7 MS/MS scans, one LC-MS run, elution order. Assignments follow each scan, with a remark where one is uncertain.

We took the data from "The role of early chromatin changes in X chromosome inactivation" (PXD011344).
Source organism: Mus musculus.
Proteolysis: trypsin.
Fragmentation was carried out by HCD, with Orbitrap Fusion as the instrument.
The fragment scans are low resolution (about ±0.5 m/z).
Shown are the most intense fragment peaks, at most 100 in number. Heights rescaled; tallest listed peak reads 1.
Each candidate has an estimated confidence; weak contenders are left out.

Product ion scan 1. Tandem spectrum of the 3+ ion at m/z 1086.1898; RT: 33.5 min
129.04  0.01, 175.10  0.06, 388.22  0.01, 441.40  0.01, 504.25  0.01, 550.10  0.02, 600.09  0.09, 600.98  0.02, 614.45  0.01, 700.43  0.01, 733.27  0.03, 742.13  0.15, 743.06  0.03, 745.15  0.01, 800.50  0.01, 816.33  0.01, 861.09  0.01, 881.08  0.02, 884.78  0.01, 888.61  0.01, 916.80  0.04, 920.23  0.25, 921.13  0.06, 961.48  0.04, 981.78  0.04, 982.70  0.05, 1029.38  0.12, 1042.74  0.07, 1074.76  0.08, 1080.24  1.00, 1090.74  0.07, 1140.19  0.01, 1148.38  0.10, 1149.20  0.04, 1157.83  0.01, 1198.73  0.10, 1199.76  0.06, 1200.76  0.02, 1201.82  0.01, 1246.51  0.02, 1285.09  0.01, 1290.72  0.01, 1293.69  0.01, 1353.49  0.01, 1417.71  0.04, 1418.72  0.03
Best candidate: SSGRYHSADDILDAGLDQQQRPQYIHER selected as M+1, probability 90%
Elemental formula: C137H211N45O48
Calculated monoisotopic mass: 3254.5453 Da
Bond coverage: 4 of 27
Assignments: 742.13 y11^2 | 920.23 y15^2 | 961.48 b9 | 1080.24 parent-H2O^3 | 1090.74 y18^2 | 1148.38 y19^2 | 1417.71 b13 | 1418.72 b13 isotope

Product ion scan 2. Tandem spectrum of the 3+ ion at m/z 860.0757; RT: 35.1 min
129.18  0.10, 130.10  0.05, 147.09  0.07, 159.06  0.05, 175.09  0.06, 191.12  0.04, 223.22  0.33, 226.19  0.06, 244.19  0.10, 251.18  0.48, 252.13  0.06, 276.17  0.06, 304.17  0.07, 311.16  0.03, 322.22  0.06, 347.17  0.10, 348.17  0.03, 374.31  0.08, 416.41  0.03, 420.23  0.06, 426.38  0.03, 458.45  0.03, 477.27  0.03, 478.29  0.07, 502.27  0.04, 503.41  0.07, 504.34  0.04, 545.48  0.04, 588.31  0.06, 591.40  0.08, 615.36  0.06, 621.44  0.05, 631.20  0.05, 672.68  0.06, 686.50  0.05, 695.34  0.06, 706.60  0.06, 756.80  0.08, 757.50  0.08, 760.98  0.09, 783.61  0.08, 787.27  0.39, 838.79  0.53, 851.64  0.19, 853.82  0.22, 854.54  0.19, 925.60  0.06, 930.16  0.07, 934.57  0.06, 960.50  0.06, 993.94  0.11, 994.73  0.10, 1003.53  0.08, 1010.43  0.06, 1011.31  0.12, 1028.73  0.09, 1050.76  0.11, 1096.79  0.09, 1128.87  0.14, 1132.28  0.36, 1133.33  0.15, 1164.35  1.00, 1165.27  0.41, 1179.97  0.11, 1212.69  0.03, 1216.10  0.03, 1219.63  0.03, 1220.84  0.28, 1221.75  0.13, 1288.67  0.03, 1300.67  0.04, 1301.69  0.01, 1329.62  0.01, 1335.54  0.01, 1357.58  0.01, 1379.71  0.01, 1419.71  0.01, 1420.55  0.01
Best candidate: no confident match

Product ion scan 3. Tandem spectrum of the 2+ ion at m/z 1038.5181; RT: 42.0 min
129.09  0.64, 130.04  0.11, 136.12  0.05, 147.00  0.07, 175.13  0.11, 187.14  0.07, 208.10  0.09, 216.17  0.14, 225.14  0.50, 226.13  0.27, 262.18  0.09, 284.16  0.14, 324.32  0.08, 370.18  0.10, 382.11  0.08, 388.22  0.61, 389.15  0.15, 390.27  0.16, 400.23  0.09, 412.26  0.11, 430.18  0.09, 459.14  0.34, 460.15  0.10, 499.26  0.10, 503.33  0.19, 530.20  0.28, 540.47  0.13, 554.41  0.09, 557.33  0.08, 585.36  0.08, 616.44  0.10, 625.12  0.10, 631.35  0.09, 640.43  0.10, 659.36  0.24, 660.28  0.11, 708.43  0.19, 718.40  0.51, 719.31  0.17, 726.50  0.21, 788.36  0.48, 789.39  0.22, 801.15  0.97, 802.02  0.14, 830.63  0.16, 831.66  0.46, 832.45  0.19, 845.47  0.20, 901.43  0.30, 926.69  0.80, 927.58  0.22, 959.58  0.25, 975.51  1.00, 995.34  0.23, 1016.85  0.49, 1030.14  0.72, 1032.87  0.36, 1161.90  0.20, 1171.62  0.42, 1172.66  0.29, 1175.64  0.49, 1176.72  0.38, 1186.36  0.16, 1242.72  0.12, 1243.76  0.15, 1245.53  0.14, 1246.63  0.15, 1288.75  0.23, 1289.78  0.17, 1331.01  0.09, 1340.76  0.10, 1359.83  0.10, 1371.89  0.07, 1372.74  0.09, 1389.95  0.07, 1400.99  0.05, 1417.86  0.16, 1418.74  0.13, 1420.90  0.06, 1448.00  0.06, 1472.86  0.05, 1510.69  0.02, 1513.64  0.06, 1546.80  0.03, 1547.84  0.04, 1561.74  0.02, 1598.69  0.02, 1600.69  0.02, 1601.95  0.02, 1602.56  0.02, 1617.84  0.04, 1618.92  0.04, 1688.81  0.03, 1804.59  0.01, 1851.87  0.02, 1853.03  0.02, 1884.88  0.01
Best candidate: SHYAAEEISEKLSQLQSR, probability 99%
Elemental formula: C88H142N26O32
Calculated monoisotopic mass: 2075.0283 Da
Bond coverage: 16 of 17
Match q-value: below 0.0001
Species: Mus musculus
Assignments: 136.12 imm Y | 175.13 y1 | 208.10 b2-NH3 | 225.14 b2 | 262.18 y2 | 370.18 b3-H2O | 388.22 b3 | 389.15 b3 isotope | 390.27 y3 | 459.14 b4 | 460.15 b4 isotope | 503.33 y4 | 530.20 b5 | 631.35 y5 | 659.36 b6 | 660.28 b6 isotope | 718.40 y6 | 719.31 y6 isotope | 788.36 b7 | 789.39 b7 isotope | 831.66 y7 | 901.43 b8 | 926.69 y16^2 | 959.58 y8 | 995.34 y17^2 | 1175.64 y10 | 1176.72 y10 isotope | 1245.53 b11 | 1288.75 y11 | 1289.78 y11 isotope | 1340.76 b12-H2O | 1417.86 y12 | 1418.74 y12 isotope | 1546.80 y13 | 1617.84 y14 | 1618.92 y14 isotope | 1688.81 y15 | 1851.87 y16 | 1853.03 y16 isotope | 1884.88 b17-NH3

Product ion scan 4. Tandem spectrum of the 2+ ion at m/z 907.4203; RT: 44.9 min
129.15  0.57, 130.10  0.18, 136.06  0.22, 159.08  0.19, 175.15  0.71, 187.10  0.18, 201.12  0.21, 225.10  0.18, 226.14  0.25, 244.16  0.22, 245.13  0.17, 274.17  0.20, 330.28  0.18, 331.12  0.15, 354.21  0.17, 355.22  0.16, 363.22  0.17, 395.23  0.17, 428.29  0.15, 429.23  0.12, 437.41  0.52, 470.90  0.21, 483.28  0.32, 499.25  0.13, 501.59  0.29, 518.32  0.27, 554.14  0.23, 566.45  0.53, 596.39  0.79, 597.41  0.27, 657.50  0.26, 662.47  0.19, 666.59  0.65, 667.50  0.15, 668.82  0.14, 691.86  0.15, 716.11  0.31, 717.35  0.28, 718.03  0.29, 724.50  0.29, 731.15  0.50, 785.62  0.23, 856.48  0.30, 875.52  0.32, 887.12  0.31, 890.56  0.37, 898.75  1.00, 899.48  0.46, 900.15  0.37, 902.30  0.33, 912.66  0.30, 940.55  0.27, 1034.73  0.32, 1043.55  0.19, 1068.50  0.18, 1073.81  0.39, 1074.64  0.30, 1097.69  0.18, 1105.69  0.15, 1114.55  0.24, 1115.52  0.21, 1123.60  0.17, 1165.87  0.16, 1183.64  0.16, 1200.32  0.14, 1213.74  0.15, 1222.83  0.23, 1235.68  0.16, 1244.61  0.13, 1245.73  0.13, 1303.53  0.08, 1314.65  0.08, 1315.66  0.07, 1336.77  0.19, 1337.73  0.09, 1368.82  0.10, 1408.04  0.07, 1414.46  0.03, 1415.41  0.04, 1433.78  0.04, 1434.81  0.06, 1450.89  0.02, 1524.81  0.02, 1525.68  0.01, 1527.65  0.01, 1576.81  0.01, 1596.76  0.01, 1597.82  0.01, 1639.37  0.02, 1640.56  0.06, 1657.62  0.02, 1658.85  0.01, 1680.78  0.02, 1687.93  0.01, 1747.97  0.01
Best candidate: unidentified

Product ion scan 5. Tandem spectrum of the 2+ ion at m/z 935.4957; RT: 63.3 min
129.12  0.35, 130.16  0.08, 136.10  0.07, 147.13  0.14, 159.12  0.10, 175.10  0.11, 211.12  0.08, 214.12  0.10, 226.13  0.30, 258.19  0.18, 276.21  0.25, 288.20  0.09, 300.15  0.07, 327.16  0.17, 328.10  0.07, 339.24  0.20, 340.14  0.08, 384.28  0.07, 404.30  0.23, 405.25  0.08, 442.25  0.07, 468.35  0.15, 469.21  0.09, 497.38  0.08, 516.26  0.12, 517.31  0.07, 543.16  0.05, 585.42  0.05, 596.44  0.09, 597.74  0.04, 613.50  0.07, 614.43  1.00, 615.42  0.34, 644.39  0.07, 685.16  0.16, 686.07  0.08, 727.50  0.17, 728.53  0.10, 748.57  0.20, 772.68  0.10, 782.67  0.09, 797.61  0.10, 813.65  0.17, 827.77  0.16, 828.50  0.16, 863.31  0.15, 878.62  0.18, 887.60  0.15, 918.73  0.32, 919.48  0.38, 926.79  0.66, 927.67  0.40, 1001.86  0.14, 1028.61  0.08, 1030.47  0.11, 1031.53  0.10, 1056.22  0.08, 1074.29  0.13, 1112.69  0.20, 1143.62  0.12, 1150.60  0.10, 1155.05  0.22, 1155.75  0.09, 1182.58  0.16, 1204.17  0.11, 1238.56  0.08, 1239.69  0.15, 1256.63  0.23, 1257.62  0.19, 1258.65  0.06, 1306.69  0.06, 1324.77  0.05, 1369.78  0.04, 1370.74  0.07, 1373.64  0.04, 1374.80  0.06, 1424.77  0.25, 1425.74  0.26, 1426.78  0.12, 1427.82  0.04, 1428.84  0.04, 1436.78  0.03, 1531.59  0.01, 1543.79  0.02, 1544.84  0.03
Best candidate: none found

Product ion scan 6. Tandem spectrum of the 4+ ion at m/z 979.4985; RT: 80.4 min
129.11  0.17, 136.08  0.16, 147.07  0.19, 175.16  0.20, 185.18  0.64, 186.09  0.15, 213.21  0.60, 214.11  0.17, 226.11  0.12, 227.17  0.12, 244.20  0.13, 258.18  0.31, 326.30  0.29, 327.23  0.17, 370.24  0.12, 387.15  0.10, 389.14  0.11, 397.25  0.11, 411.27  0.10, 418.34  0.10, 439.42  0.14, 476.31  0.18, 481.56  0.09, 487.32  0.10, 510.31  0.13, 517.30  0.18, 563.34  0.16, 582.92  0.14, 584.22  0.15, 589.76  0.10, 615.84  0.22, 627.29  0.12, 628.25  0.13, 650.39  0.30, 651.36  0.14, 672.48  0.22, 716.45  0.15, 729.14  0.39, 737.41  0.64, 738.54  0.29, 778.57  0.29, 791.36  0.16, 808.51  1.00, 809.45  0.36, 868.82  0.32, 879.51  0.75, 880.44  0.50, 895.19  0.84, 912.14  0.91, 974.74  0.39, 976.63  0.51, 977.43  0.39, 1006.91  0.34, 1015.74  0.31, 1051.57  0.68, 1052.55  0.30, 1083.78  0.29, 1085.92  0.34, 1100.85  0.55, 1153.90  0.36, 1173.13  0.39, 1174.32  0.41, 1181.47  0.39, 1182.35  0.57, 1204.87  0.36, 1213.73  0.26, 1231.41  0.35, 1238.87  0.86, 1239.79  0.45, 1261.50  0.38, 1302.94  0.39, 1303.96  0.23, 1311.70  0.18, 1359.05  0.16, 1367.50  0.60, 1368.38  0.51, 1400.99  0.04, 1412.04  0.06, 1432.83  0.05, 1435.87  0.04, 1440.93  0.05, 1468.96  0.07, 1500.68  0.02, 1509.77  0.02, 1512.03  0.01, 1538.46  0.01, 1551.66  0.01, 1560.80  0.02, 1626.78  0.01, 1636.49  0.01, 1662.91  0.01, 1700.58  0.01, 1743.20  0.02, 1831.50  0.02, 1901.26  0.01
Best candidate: unknown

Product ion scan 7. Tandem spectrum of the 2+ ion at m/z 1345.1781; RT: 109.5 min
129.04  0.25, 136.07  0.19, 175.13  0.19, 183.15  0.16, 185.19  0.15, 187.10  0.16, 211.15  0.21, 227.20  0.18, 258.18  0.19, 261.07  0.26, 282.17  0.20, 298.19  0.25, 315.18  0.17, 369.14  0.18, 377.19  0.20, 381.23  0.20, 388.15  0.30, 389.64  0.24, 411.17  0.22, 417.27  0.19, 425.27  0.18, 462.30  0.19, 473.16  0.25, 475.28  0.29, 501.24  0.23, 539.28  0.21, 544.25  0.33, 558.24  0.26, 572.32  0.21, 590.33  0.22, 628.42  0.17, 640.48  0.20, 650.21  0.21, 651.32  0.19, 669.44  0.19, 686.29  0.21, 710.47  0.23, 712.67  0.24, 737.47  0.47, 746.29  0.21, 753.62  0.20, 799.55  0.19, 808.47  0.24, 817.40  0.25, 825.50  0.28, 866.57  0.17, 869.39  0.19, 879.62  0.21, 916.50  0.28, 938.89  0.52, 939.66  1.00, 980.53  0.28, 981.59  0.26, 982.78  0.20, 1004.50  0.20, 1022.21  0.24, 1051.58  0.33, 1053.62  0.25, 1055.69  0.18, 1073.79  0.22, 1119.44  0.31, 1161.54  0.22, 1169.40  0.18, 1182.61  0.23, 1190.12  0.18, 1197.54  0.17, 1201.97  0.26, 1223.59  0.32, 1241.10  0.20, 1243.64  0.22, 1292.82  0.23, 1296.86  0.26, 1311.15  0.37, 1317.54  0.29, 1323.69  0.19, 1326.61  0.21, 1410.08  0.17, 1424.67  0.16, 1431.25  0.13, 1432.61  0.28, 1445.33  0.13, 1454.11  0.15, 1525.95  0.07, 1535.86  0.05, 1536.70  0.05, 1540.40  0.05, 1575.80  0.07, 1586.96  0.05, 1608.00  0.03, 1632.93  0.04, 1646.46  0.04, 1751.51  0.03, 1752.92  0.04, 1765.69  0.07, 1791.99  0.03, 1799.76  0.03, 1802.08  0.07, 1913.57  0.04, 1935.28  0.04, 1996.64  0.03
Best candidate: none found